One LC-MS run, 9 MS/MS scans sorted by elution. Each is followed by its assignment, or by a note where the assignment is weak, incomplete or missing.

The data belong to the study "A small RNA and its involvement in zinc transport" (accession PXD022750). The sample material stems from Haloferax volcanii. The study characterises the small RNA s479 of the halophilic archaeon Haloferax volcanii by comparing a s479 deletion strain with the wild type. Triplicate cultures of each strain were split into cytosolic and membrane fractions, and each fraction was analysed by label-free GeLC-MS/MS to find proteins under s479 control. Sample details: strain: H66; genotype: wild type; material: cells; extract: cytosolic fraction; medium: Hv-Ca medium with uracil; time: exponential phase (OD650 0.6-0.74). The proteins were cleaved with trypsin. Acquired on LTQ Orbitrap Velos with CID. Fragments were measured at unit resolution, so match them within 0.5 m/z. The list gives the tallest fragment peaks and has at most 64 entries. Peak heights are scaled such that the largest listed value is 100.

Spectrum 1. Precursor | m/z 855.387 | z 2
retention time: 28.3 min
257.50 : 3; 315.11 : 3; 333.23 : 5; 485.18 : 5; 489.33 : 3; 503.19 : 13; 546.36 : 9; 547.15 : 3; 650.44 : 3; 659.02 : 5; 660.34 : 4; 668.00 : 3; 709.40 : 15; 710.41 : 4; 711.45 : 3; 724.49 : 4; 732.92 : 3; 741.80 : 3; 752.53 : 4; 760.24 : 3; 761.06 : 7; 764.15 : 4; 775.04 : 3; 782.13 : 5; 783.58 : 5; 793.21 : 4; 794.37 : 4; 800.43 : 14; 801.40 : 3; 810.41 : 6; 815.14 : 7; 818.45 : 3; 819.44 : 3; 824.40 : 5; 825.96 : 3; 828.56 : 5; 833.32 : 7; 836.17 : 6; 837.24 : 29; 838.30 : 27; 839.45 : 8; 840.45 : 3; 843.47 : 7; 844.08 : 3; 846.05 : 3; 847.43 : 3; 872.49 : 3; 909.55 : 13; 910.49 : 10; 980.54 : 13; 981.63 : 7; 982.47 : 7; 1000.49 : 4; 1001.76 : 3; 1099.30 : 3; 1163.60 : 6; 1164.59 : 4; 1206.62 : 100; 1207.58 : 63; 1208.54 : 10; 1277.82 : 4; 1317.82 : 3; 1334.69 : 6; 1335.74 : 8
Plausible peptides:
  TSGEQPEAAEYGGVDAK as its M+1 isotope [99%]
Formula: C71H109N19O30; Theoretical neutral mass: 1707.7588 Da; Protein match: ABC transporter permease (FQA18_13380, A0A558G8S8); Species: Haloferax volcanii; Residues whose order the peaks leave open: T1-S2, G3-E4, P6-E7, A9-E10, G13-V14, D15-K17
Peak assignments: 333.23 (y3) | 485.18 (b5-H2O) | 489.33 (y5) | 503.19 (b5) | 546.36 (y6) | 668.00 (y13++) | 709.40 (y7) | 710.41 (y7 M+1) | 761.06 (y15++) | 800.43 (b8) | 801.40 (b8 M+1) | 843.47 (a9) | 846.05 (precursor-H2O++) | 909.55 (y9) | 980.54 (y10) | 981.63 (y10 M+1) | 1000.49 (b10) | 1163.60 (b11) | 1164.59 (b11 M+1) | 1206.62 (y12) | 1207.58 (y12 M+1) | 1334.69 (y13)

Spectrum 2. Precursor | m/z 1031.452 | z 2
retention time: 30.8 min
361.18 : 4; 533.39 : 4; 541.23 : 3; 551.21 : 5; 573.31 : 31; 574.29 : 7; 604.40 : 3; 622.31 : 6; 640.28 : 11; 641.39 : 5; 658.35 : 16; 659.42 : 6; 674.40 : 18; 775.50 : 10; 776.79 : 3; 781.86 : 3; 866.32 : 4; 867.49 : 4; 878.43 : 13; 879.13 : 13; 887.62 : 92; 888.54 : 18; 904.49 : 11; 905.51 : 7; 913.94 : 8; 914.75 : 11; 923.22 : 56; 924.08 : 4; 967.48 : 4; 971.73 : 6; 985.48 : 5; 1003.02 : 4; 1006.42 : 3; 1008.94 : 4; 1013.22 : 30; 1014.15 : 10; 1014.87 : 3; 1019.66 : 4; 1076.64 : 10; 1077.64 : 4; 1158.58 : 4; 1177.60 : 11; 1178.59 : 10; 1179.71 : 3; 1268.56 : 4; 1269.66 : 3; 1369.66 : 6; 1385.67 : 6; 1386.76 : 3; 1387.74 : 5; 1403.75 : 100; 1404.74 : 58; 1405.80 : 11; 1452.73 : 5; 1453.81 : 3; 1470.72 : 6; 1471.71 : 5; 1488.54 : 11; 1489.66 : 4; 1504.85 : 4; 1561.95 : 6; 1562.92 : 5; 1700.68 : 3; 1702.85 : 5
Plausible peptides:
  TDAPDGTPETGDETTPDSVR as its M+1 isotope [99%]
Formula: C82H129N23O39; Theoretical neutral mass: 2059.8818 Da; Protein match: Cob(I)yrinic acid a,c-diamide adenosyltransferase (JK351_16720, A0A8T5CHD4); Species: Haloferax volcanii; Residues whose order the peaks leave open: T1-D2, P4-G6, P8-E9, P16-D17, S18-R20
Peak assignments: 361.18 (y3) | 573.31 (y5) | 574.29 (y5 M+1) | 640.28 (b7-H2O) | 641.39 (b7-H2O M+1) | 658.35 (b7) | 659.42 (b7 M+1) | 674.40 (y6) | 775.50 (y7) | 866.32 (b9-H2O) | 878.43 (y17-H2O++) | 887.62 (y17++) | 904.49 (y8) | 905.51 (y8 M+1) | 923.22 (y18++) | 967.48 (b10-H2O) | 985.48 (b10) | 1019.66 (y9) | 1076.64 (y10) | 1077.64 (y10 M+1) | 1177.60 (y11) | 1178.59 (y11 M+1) | 1268.56 (b13-H2O) | 1269.66 (b13-H2O M+1) | 1369.66 (b14-H2O) | 1385.67 (y13-H2O) | 1387.74 (b14) | 1403.75 (y13) | 1404.74 (y13 M+1) | 1470.72 (b15-H2O) | 1471.71 (b15-H2O M+1) | 1488.54 (b15) | 1489.66 (b15 M+1) | 1504.85 (y14) | 1700.68 (b17)

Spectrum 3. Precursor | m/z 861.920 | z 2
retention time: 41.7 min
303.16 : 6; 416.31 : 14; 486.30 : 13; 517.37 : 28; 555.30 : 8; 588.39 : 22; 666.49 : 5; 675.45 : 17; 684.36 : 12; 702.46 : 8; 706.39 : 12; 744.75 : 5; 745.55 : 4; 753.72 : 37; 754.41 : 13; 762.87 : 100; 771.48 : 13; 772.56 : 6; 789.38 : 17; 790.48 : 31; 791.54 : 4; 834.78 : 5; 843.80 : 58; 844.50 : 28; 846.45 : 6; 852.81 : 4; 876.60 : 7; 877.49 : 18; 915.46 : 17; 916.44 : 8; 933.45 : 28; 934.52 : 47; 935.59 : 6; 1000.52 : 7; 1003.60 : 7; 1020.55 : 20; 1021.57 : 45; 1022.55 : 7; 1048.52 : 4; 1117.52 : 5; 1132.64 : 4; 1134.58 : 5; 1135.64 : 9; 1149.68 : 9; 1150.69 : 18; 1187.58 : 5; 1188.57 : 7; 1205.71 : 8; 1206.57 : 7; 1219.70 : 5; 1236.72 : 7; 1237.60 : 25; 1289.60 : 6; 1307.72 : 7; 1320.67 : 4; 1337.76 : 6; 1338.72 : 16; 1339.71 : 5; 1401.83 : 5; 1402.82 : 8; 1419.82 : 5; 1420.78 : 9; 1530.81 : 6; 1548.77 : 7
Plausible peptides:
  VVWTSESGSN[+0.9840]SATLQR [99%]
Formula: C72H115N21O28; Theoretical neutral mass: 1721.8220 Da; Residues whose order the peaks leave open: none
Peak assignments: 303.16 (y2) | 416.31 (y3) | 486.30 (b4) | 517.37 (y4) | 555.30 (b5-H2O) | 588.39 (y5) | 675.45 (y6) | 684.36 (b6-H2O) | 702.46 (b6) | 762.87 (y14++) | 771.48 (b7-H2O) | 772.56 (b7-H2O M+1) | 789.38 (b7) | 790.48 (y7) | 791.54 (y7 M+1) | 846.45 (b8) | 877.49 (y8) | 915.46 (b9-H2O) | 933.45 (b9) | 934.52 (y9) | 935.59 (y9 M+1) | 1003.60 (y10-H2O) | 1020.55 (a10) | 1021.57 (y10) | 1022.55 (y10 M+1) | 1048.52 (b10) | 1117.52 (b11-H2O) | 1132.64 (y11-H2O) | 1135.64 (b11) | 1150.69 (y11) | 1188.57 (b12-H2O) | 1206.57 (b12) | 1219.70 (y12-H2O) | 1237.60 (y12) | 1289.60 (b13-H2O) | 1307.72 (b13) | 1320.67 (y13-H2O) | 1338.72 (y13) | 1339.71 (y13 M+1) | 1402.82 (b14-H2O) | 1420.78 (b14) | 1530.81 (b15-H2O) | 1548.77 (b15)

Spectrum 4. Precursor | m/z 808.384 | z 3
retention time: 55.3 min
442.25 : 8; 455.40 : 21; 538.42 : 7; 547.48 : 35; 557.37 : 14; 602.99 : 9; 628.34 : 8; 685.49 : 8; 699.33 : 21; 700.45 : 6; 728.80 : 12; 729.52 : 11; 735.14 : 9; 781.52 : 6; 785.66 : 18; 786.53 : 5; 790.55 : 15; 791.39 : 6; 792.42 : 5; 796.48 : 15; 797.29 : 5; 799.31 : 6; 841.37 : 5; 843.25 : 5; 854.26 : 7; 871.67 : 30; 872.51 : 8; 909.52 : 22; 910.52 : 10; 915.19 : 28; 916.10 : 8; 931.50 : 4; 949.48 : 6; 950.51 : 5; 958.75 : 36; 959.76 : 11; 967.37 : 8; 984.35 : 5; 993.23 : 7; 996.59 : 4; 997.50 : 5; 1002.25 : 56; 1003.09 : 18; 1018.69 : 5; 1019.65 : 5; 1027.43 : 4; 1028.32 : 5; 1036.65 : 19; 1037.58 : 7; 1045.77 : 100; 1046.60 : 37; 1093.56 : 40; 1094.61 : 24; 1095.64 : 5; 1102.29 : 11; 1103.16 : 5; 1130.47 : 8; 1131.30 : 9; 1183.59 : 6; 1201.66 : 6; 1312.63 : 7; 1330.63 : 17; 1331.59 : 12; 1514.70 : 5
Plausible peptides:
  YGLSSSSGDISFEPSPIAAN[+0.9840]GTHK [95%]
Formula: C105H159N27O39; Theoretical neutral mass: 2422.1288 Da; Protein match: Hexuronic acid methyltransferase AglP (aglP, D4GYG5); Species: Haloferax volcanii; Residues whose order the peaks leave open: Y1-G2, G8-D9, P16-I17, G21-K24
Peak assignments: 442.25 (y4) | 455.40 (y9++) | 547.48 (y11++) | 557.37 (y5) | 602.99 (y12-H2O++) | 628.34 (y6) | 685.49 (y13++) | 699.33 (y7) | 700.45 (y7 M+1) | 728.80 (y14++) | 735.14 (y22+++) | 785.66 (y15++) | 871.67 (y17++) | 909.52 (y9) | 910.52 (y9 M+1) | 915.19 (y18++) | 958.75 (y19++) | 967.37 (b10) | 996.59 (y10) | 1002.25 (y20++) | 1036.65 (y21-H2O++) | 1045.77 (y21++) | 1093.56 (y11) | 1094.61 (y11 M+1) | 1102.29 (y22++) | 1183.59 (b12-H2O) | 1201.66 (b12) | 1312.63 (b13-H2O) | 1330.63 (b13) | 1331.59 (b13 M+1) | 1514.70 (b15)

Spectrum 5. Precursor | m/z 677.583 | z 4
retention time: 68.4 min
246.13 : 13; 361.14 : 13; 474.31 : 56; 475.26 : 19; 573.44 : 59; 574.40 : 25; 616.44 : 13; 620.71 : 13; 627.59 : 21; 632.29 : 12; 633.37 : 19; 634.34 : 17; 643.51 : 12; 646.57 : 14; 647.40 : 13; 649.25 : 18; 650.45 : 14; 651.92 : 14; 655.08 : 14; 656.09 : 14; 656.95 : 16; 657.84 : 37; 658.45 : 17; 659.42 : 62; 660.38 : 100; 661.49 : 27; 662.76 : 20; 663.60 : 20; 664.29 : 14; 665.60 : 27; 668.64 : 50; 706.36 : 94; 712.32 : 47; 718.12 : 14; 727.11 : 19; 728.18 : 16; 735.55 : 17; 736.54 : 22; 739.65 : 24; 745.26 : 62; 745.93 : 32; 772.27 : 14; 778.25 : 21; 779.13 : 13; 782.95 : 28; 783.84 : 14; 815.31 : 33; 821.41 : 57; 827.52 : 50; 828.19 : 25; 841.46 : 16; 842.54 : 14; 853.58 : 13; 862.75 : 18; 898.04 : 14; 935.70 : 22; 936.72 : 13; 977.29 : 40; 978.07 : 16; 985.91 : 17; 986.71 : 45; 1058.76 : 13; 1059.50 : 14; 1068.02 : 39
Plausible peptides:
  LDEDAALLAADGVAEKDGDTYVIDAR as its M+1 isotope [99%]
Formula: C115H184N30O45; Theoretical neutral mass: 2705.3032 Da; Protein match: Large ribosomal subunit protein uL15 (rpl15, A0A6C0UYD0); Species: Haloferax volcanii; Residues whose order the peaks leave open: L1-L7, D11-V13, E15-D19, A25-R26
Peak assignments: 246.13 (y2) | 361.14 (y3) | 474.31 (y4) | 475.26 (y4 M+1) | 573.44 (y5) | 574.40 (y5 M+1) | 660.38 (y19+++) | 663.60 (b14++) | 727.11 (y13++) | 736.54 (y6) | 841.46 (b8) | 862.75 (y16++) | 898.04 (y17++) | 935.70 (b19++) | 977.29 (b20-H2O++) | 985.91 (b20++) | 1058.76 (b21-H2O++)

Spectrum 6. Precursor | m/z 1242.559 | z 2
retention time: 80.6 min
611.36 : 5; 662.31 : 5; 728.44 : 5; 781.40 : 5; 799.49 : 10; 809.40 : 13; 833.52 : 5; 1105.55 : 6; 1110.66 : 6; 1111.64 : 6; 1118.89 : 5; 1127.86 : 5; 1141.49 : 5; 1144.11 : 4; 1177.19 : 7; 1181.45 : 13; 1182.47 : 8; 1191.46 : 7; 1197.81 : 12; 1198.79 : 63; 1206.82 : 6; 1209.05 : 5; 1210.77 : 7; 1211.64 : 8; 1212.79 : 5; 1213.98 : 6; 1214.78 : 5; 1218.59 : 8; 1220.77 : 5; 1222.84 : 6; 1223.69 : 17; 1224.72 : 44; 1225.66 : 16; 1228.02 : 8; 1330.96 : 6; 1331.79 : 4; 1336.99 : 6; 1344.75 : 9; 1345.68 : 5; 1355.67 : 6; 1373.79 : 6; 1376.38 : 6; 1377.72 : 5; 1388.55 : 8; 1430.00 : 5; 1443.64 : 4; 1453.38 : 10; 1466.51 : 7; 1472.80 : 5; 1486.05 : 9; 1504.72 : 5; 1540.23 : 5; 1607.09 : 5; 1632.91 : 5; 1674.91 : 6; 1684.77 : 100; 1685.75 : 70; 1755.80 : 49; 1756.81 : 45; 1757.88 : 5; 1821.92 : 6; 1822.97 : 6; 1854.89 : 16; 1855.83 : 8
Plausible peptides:
  DLSVDVVAPDQYADWFADADDR as its M+1 isotope [90%]
Formula: C109H155N27O40; Theoretical neutral mass: 2482.0925 Da; Protein match: Cobaltochelatase subunit CobN (cobN, A0A8T5CIJ4); Species: Haloferax volcanii; Residues whose order the peaks leave open: D1-V6, P9-D10, D14-W15, A17-R22
Peak assignments: 611.36 (b6-H2O) | 662.31 (y6) | 728.44 (b7) | 781.40 (b8-H2O) | 799.49 (b8) | 809.40 (y7) | 1110.66 (y9) | 1111.64 (a11) | 1181.45 (y10) | 1182.47 (y10 M+1) | 1344.75 (y11) | 1355.67 (b13-H2O) | 1373.79 (b13) | 1472.80 (y12) | 1674.91 (b15) | 1684.77 (y14) | 1685.75 (y14 M+1) | 1755.80 (y15) | 1756.81 (y15 M+1) | 1821.92 (b16) | 1822.97 (b16 M+1) | 1854.89 (y16) | 1855.83 (y16 M+1)

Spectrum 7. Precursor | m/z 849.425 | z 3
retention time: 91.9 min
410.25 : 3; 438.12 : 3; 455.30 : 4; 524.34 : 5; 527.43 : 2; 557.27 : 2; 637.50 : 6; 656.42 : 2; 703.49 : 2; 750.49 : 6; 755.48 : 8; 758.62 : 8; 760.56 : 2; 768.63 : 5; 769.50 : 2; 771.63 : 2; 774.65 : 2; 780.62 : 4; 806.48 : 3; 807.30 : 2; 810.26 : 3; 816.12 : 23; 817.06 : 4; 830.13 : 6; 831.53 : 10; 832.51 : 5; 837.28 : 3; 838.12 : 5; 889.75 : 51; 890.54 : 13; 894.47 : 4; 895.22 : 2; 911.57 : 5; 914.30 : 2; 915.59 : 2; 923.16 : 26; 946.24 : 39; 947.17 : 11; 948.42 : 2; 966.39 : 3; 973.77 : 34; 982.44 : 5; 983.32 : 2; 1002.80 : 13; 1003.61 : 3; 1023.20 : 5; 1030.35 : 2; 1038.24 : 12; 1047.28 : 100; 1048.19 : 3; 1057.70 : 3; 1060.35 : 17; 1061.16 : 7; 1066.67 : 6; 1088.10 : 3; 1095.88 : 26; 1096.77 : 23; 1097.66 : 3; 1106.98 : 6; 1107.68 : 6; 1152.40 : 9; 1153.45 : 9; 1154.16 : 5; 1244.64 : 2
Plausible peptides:
  ELIADLLFDADEGLAGHVSEQFR as its M+1 isotope [85%]
  something unlisted [15%]
Formula: C113H173N29O38; Theoretical neutral mass: 2544.2496 Da; Residues whose order the peaks leave open: E1-L2, D9-R23
Peak assignments: 524.34 (b5-H2O) | 816.12 (y15++) | 889.75 (y16++) | 915.59 (b8) | 946.24 (y17++) | 1002.80 (y18++) | 1060.35 (y19++) | 1095.88 (y20++) | 1152.40 (y21++)

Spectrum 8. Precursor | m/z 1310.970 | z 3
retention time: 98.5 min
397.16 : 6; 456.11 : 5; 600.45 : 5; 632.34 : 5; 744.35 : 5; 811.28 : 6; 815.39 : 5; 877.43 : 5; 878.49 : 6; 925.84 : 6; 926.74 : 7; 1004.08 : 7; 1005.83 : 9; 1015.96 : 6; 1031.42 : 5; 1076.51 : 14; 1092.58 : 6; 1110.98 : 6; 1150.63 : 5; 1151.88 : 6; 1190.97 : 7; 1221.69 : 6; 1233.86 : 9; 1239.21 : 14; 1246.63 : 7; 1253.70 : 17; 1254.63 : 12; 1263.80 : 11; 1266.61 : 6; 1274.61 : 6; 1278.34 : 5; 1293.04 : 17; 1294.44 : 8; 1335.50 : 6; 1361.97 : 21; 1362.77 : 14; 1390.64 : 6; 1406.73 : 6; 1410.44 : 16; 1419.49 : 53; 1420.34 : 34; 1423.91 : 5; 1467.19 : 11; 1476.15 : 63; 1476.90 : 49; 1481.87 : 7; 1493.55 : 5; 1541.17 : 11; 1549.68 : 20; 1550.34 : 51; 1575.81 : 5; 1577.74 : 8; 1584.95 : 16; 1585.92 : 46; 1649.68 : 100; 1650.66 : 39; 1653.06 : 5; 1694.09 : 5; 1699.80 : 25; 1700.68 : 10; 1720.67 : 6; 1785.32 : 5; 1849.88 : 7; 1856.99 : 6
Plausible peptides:
  DVFGNVEAFLDSEEVSDLIGSELELAFADSPSDVGKK as its M+2 isotope [85%]
  something unlisted [15%]
Formula: C173H266N40O64; Theoretical neutral mass: 3927.8790 Da; Protein match: Vitamin B12-dependent ribonucleotide reductase (JK351_13515, A0A8T5CFG5); Species: Haloferax volcanii; Residues whose order the peaks leave open: D1-V2, F3-V6, E14-I19, G20-L23, E24-L25, F27-K37
Peak assignments: 632.34 (b6) | 744.35 (b7-NH3) | 815.39 (b8-NH3) | 1092.58 (b10) | 1150.63 (y11) | 1221.69 (y12) | 1233.86 (b23++) | 1239.21 (y35+++) | 1253.70 (y24++) | 1294.44 (b12) | 1361.97 (y26++) | 1406.73 (b13-NH3) | 1410.44 (y27-H2O++) | 1419.49 (y27++) | 1467.19 (y28-NH3++ or y28-H2O++) | 1476.15 (y28++) | 1549.68 (y29++) | 1575.81 (y30-H2O++) | 1584.95 (y30++) | 1649.68 (y31++) | 1849.88 (y18)

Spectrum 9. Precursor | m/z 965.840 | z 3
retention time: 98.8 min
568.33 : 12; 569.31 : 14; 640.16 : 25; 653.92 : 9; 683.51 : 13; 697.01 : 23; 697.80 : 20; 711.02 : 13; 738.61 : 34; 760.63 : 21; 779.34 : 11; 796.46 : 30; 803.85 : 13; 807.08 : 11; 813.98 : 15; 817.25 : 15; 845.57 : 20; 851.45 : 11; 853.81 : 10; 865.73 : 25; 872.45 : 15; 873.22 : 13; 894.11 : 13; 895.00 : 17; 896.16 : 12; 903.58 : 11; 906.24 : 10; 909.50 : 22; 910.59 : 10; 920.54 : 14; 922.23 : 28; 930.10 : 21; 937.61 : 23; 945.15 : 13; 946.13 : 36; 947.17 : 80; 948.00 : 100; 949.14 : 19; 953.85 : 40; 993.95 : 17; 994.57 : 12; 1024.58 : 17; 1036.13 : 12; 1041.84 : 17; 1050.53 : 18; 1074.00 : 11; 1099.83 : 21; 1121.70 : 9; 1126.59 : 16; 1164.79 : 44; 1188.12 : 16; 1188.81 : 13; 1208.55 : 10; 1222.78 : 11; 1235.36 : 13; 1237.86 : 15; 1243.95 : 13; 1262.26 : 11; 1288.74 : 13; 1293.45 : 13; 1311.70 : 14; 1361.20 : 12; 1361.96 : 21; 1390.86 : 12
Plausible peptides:
  LPVVNDEGRLEGILTTYDLVEFM[+15.9949]VR as its M+1 isotope [75%]
  LPVVN[+0.9840]DEGRLEGILTTYDLVEFM[+15.9949]VR [20%]
Deamidation and a 13C precursor both add about 1 Da.
Peak assignments for the first candidate: 568.33 (y4) | 697.01 (b13++) | 796.46 (y6) | 909.50 (y7) | 910.59 (y7 M+1) | 1024.58 (y8) | 1036.13 (y17++) | 1099.83 (b20++) | 1222.78 (b11) | 1237.86 (b22++) | 1243.95 (y21++) | 1288.74 (y10) | 1293.45 (y22++) | 1361.20 (b24++)